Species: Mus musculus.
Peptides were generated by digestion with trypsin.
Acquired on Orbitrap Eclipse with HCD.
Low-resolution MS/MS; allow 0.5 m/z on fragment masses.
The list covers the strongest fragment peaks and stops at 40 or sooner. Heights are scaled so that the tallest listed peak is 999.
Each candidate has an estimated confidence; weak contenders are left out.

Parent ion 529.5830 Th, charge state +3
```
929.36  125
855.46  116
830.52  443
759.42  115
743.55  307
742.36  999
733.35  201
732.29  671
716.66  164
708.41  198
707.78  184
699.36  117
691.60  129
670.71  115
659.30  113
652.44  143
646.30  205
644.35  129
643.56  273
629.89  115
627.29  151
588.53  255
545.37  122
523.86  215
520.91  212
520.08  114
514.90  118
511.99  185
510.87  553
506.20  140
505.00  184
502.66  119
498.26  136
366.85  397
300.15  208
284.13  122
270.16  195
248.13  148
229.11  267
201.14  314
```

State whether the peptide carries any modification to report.
None to report.

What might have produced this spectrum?
1) RIPMEDIPEDEDK | 0.99

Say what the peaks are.
506.20 [y4], 732.29 [y6], 366.85 [y6^2+], 545.37 [y9^2+], 659.30 [y11^2+], 270.16 [b2], 498.26 [b4], 627.29 [b5], 742.36 [b6], 855.46 [b7], 523.86 [precursor-H2O^3+], 733.35 [y6 isotope], 743.55 [b6 isotope]